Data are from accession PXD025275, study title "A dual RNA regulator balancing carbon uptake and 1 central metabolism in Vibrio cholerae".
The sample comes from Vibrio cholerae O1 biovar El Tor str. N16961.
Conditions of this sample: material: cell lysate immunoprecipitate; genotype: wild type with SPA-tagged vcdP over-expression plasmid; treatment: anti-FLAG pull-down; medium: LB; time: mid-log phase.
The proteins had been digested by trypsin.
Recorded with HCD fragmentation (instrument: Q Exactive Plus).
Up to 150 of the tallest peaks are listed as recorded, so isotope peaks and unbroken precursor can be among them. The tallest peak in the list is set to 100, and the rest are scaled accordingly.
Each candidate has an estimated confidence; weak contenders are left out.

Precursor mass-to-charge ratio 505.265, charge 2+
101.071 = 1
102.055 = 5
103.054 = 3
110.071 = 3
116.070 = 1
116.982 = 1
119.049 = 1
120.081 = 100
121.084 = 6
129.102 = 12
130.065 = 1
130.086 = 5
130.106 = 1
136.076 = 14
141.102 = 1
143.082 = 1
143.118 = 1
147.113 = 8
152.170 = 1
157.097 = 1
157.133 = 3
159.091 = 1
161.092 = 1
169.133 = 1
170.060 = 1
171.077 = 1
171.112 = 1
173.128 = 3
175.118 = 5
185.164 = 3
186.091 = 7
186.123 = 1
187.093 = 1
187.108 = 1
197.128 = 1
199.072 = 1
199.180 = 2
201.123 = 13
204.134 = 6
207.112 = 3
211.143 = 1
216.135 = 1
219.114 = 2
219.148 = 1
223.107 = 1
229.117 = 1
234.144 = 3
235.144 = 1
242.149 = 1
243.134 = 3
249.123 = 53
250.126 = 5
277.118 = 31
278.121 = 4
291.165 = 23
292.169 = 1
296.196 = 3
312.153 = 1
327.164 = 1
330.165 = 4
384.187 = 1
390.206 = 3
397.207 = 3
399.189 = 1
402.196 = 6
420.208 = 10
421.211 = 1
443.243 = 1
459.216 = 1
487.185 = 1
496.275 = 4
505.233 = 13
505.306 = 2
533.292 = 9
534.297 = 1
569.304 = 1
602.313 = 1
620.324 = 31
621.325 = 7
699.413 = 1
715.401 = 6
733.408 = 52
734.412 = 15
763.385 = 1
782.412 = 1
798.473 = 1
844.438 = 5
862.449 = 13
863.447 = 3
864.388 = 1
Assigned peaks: y1+ 147.113 | y2+ 204.134 | y3+ 291.165 | y4+ 420.208 | y5+ 533.292 | y6+ 620.324 | y7+ 733.408 | y8+ 862.449 | b2+ 277.118 | y1-H2O+ 129.102 | y1-NH3+ 130.086 | y2-H2O+ 186.123 | y2-NH3+ 187.108 | y4-H2O+ 402.196 | y6-H2O+ 602.313 | y7-H2O+ 715.401 | y8-H2O+ 844.438 | a2+ 249.123 | internal LS-CO 173.128 | internal LS 201.123 | internal EL 243.134 | internal ELS-H2O 312.153 | internal ELS 330.165 | Imm-E 102.055 | Imm-F 120.081 | Imm-F isotope 121.084 | y1-H2O+ isotope 130.106 | a2+ isotope 250.126 | b2+ isotope 278.121 | y3+ isotope 292.169 | y4+ isotope 421.211 | y5+ isotope 534.297 | y6+ isotope 621.325 | y7+ isotope 734.412 | y8+ isotope 863.447
Best hit: FELSLESGK (99%)
Mods: none; Molecular formula: C45H72N10O16; Calculated mass: 1008.5128 Da; Matched intensity: 80%; Backbone bonds with an ion: 8 of 8; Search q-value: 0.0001; Taxon: Vibrio cholerae; Measured neutral mass: 1008.515 Da